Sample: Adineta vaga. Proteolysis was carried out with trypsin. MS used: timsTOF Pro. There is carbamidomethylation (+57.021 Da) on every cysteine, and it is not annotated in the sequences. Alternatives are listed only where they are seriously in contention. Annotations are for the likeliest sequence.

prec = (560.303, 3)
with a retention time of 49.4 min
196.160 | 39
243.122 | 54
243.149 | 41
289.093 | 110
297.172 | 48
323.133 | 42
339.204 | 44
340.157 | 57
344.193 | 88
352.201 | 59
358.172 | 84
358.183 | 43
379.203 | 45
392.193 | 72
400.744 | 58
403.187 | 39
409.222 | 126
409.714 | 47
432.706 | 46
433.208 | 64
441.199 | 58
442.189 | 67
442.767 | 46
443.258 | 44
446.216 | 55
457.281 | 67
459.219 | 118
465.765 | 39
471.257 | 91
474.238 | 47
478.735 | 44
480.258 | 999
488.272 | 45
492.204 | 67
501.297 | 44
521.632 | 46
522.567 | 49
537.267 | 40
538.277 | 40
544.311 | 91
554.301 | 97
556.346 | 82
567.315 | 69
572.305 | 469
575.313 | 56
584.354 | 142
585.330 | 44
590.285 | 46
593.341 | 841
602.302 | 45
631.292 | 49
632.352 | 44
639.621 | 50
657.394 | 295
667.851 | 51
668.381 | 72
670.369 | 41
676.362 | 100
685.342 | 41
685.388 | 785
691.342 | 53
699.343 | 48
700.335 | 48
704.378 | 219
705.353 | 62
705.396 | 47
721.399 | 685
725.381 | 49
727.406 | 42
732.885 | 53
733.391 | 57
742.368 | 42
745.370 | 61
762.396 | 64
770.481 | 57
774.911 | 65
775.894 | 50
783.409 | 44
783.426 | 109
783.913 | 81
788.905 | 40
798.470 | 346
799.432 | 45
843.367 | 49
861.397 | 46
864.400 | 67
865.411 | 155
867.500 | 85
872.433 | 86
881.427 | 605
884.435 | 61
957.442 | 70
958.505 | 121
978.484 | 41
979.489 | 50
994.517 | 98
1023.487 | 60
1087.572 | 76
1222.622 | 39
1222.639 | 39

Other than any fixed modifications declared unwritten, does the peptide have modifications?
Negative.

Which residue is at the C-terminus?
R, arginine.

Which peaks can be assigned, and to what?
409.222 y3 +YAR | 480.258 y4 +A | 593.341 y5 +I | 297.172 y5^2 | 721.399 y6 +Q | 881.427 y7 +C | 994.517 y8 +I | 554.301 y9^2 +I | 1222.622 y10 +D | 732.885 y12^2 +NK | 783.409 y13^2 +T | 457.281 b4 | 572.305 b5 +D | 685.388 b6 +I | 798.470 b7 +I | 958.505 b8 +C | 392.193 y3-NH3 | 704.378 y6-NH3 | 864.400 y7-NH3 | 432.706 y7-NH3^2 | 544.311 a5 | 657.394 a6 | 770.481 a7 | 344.193 internal TNK | 358.172 internal NKD | 459.219 internal TNKD | 471.257 internal NKDI | 733.391 y12^2 isotope | 783.913 y13^2 isotope

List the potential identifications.
ITNKDIICQIAYAR (99%)

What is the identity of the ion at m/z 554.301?
The ion at m/z 554.301 is y9^2, corresponding to the last 9 residues (IICQIAYAR), charge 2+.